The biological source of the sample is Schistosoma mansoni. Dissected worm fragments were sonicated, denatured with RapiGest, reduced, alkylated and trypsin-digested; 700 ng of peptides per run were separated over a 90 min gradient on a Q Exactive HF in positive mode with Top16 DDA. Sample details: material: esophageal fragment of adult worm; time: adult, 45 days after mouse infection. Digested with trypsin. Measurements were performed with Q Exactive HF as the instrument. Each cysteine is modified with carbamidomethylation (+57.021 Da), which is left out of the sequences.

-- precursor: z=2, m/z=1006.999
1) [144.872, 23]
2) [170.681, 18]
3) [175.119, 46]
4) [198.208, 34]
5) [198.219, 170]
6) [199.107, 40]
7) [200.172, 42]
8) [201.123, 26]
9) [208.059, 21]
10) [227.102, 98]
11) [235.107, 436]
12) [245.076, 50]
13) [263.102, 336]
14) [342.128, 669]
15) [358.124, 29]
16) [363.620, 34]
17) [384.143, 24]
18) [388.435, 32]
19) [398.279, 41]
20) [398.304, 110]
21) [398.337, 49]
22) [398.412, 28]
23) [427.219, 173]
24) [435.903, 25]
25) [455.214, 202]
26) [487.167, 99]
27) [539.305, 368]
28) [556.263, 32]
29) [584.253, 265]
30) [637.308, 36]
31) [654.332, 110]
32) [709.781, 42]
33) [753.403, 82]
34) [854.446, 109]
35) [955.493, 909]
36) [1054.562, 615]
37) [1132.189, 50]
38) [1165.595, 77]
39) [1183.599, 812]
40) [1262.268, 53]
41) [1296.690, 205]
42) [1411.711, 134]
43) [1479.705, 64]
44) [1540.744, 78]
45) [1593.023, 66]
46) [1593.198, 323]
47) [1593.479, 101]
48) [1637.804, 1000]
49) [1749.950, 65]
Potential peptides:
1) DFLPEDIEVTTVDNHLR: 99%
Modified residues: none
Elemental formula: C88H137N23O31
Calculated monoisotopic mass: 2011.9851 Da
Share of listed intensity explained: 79%
Species: Schistosoma mansoni
Stretches of unproven order: D1-F2, N14-L16
Fragment annotation: y1 (175.12), int PE-CO (199.11), int VT (201.12), int PE (227.10), a2 (235.11), int ED (245.08), b2 (263.10), int PED (342.13), int LPED (455.21), y4 (539.31), int PEDIE (584.25), y5-NH3 (637.31), y5 (654.33), y6 (753.40), y7 (854.45), y8 (955.49), y9 (1054.56), y10-H2O (1165.60), y10 (1183.60), y11 (1296.69), y12 (1411.71), y13 (1540.74), y14 (1637.80)